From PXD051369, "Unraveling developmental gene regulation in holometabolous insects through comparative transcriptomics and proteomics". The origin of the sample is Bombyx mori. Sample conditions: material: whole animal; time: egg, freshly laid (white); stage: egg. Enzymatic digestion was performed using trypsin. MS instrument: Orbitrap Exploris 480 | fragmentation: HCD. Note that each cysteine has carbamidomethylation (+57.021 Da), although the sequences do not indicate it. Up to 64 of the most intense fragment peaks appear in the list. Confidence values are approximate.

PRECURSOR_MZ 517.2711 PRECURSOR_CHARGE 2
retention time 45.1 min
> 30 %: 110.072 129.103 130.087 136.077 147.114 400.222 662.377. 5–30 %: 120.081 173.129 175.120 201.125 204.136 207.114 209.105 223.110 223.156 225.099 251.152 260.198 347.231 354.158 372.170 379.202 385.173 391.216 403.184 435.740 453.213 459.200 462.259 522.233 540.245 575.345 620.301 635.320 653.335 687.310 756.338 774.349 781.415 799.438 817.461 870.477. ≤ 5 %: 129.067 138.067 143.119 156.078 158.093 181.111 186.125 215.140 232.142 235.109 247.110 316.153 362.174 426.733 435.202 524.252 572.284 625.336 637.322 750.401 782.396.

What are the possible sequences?
  YAHSLDSIK	very high, 99%

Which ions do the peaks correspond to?
147.11 → y1
260.20 → y2
347.23 → y3
462.26 → y4
575.35 → y5
662.38 → y6
799.44 → y7
400.22 → y7^2+
870.48 → y8
435.74 → y8^2+
235.11 → b2
372.17 → b3
459.20 → b4
572.28 → b5
687.31 → b6
774.35 → b7
129.10 → y1-H2O
130.09 → y1-NH3
391.22 → y7-H2O^2+
426.73 → y8-H2O^2+
354.16 → b3-H2O
756.34 → b7-H2O
207.11 → a2
173.13 → internal-SL-CO
181.11 → internal-AH-CO
201.13 → internal-SL
209.11 → internal-AH
225.10 → internal-HS
316.15 → internal-SLD
403.18 → internal-SLDS
453.21 → internal-HSLD
110.07 → Imm-H
136.08 → Imm-Y